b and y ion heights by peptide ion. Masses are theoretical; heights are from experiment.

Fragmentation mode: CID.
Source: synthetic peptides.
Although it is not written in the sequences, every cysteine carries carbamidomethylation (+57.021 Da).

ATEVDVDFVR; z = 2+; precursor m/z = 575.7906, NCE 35
173.0921 / 78 [b2]
175.1190 / 104 [y1]
274.1874 / 104 [y2]
302.1347 / 182 [b3]
375.6927 / 52 [y6++]
401.2031 / 299 [b4]
421.2558 / 221 [y3]
425.2269 / 104 [y7++]
489.7482 / 195 [y8++]
516.2300 / 221 [b5]
536.2827 / 740 [y4]
540.2720 / 247 [y9++]
615.2985 / 195 [b6]
635.3511 / 299 [y5]
730.3254 / 91 [b7]
750.3781 / 1000 [y6]
849.4465 / 545 [y7]
877.3938 / 39 [b8]
976.4622 / 104 [b9]
978.4891 / 364 [y8]

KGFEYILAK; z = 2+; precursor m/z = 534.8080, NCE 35
186.1237 / 20 [b2]
218.1499 / 130 [y2]
331.2340 / 130 [y3]
333.1921 / 20 [b3]
426.2367 / 20 [b7++]
442.2498 / 40 [y7++]
444.3181 / 90 [y4]
461.7553 / 20 [b8++]
462.2347 / 50 [b4]
607.3813 / 200 [y5]
625.2980 / 30 [b5]
736.4240 / 120 [y6]
738.3821 / 190 [b6]
851.4662 / 270 [b7]
883.4924 / 180 [y7]
922.5033 / 390 [b8]
940.5139 / 1000 [y8]

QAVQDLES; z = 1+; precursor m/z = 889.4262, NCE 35
299.1714 / 48 [b3]
427.2299 / 83 [b4]
463.2035 / 12 [y4]
542.2569 / 143 [b5]
591.2620 / 190 [y5]
655.3409 / 440 [b6]
690.3304 / 107 [y6]
784.3835 / 1000 [b7]

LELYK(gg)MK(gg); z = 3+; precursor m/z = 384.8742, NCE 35
196.6017 / 20 [y2++]
243.1339 / 540 [b2]
261.1557 / 520 [y1]
317.6707 / 150 [y3++]
356.2180 / 340 [b3]
392.1962 / 300 [y2]
399.2024 / 170 [y4++]
446.7335 / 130 [b6++]
455.7444 / 1000 [y5++]
519.2813 / 290 [b4]
520.2657 / 440 [y6++]
634.3341 / 120 [y3]
761.4192 / 50 [b5]
797.3975 / 50 [y4]

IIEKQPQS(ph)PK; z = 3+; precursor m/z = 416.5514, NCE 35
227.1754 / 160 [b2]
244.1656 / 80 [y2]
318.6413 / 20 [y5++]
446.7180 / 90 [y7++]
484.3130 / 10 [b4]
502.7443 / 1000 [b8++]
511.2393 / 840 [y8++]
567.7814 / 390 [y9++]
636.2753 / 60 [y5]

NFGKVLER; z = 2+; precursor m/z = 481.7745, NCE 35
175.1190 / 188 [y1]
262.1186 / 208 [b2]
304.1616 / 83 [y2]
319.1401 / 188 [b3]
351.2189 / 208 [y6++]
417.2456 / 333 [y3]
424.7531 / 562 [y7++]
447.2350 / 42 [b4]
516.3140 / 792 [y4]
546.3035 / 62 [b5]
644.4090 / 167 [y5]
659.3875 / 21 [b6]
701.4304 / 1000 [y6]
788.4301 / 83 [b7]

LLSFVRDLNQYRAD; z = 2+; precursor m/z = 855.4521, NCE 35
314.2074 / 10 [b3]
361.1830 / 30 [y3]
524.2463 / 70 [y4]
529.8033 / 10 [b9++]
560.3442 / 20 [b5]
575.7836 / 20 [y9++]
593.8326 / 10 [b10++]
625.3178 / 40 [y10++]
652.3049 / 70 [y5]
675.3643 / 50 [b11++]
698.8521 / 40 [y11++]
716.4454 / 130 [b6]
742.3680 / 100 [y12++]
753.4148 / 1000 [b12++]
766.3478 / 150 [y6]
788.9333 / 480 [b13++]
798.9101 / 270 [y13++]
831.4723 / 670 [b7]
879.4319 / 620 [y7]
944.5564 / 90 [b8]
994.4589 / 240 [y8]
1058.5994 / 120 [b9]
1186.6578 / 150 [b10]
1349.7212 / 80 [b11]

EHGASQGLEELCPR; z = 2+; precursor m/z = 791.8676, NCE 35
267.1088 / 127 [b2]
272.1717 / 302 [y2]
324.1302 / 79 [b3]
395.1674 / 79 [b4]
432.2024 / 603 [y3]
482.1994 / 63 [b5]
487.2422 / 48 [y8++]
545.2864 / 428 [y4]
551.2715 / 32 [y9++]
576.2700 / 16 [b11++]
594.7875 / 16 [y10++]
610.2579 / 238 [b6]
630.3061 / 32 [y11++]
658.8168 / 79 [y12++]
667.2794 / 95 [b7]
674.3290 / 492 [y5]
727.3463 / 603 [y13++]
780.3635 / 190 [b8]
803.3716 / 508 [y6]
909.4061 / 175 [b9]
916.4557 / 190 [y7]
973.4772 / 889 [y8]
1038.4487 / 143 [b10]
1101.5358 / 270 [y9]
1151.5327 / 365 [b11]
1188.5677 / 587 [y10]
1259.6049 / 159 [y11]
1311.5634 / 238 [b12]
1316.6263 / 1000 [y12]
1408.6162 / 48 [b13]
1453.6852 / 32 [y13]

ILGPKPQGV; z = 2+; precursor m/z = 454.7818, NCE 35
175.1077 / 50 [y2]
227.1754 / 270 [b2]
284.1969 / 60 [b3]
313.1870 / 10 [y6++]
341.6978 / 60 [y7++]
381.2496 / 20 [b4]
396.2423 / 60 [b8++]
398.2398 / 40 [y8++]
400.2191 / 30 [y4]
509.3446 / 30 [b5]
625.3668 / 100 [y6]
682.3882 / 1000 [y7]
734.4559 / 140 [b7]
791.4774 / 90 [b8]
795.4723 / 50 [y8]

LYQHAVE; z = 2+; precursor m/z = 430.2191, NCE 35
148.0604 / 360 [y1]
247.1288 / 60 [y2]
277.1547 / 200 [b2]
307.1583 / 10 [b5++]
318.1660 / 10 [y3]
356.6925 / 210 [b6++]
373.6770 / 20 [y6++]
405.2133 / 20 [b3]
455.2249 / 40 [y4]
542.2722 / 40 [b4]
583.2834 / 420 [y5]
613.3093 / 110 [b5]
712.3777 / 1000 [b6]
746.3468 / 90 [y6]

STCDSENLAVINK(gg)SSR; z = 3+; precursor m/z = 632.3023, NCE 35
189.0870 / 20 [b2]
262.1510 / 20 [y2]
349.1830 / 70 [y3]
353.1855 / 30 [y5++]
409.7276 / 80 [y6++]
459.2618 / 90 [y7++]
464.1446 / 20 [b4]
494.7803 / 50 [y8++]
551.1766 / 30 [b5]
591.3209 / 40 [y4]
608.3439 / 30 [y10++]
672.8651 / 30 [y11++]
705.3638 / 130 [y5]
716.3812 / 140 [y12++]
773.8947 / 230 [y13++]
794.2621 / 20 [b7]
818.4479 / 130 [y6]
853.9100 / 1000 [y14++]
907.3462 / 10 [b8]
917.5163 / 60 [y7]
978.3833 / 30 [b9]
988.5534 / 30 [y8]
1077.4517 / 20 [b10]